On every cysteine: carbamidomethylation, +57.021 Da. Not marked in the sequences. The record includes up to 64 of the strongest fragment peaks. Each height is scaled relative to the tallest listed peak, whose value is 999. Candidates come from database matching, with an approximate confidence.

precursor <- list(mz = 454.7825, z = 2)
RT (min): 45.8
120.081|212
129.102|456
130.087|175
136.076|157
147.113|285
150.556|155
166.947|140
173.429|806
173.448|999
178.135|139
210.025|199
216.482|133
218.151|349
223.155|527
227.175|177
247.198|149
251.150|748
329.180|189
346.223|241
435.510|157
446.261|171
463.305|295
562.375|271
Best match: HLLVVEAK (99%)
Chemical formula: C42H73N11O11
Calculated monoisotopic mass: 907.5491 Da
Cleavages seen: 5 of 7
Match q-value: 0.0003
From protein: Centrosomal protein of 120 kDa (Cep120, Q7TSG1)
Residues: 26-33
Taxon: Mus musculus
Peak assignments: 129.102 = y1-H2O; 130.087 = y1-NH3; 147.113 = y1; 218.151 = y2; 223.155 = a2; 227.175 = int(LL); 251.150 = b2; 329.180 = y3-H2O; 346.223 = b3-H2O; 446.261 = y4; 463.305 = b4; 562.375 = b5

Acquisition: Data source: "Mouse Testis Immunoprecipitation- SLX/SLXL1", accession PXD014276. The biological material was derived from Mus musculus. Experimental condition: material: testis lysate; treatment: SLX/SLXL1 antibody immunoprecipitation. The peptides result from digestion with trypsin. Ions fragmented via HCD.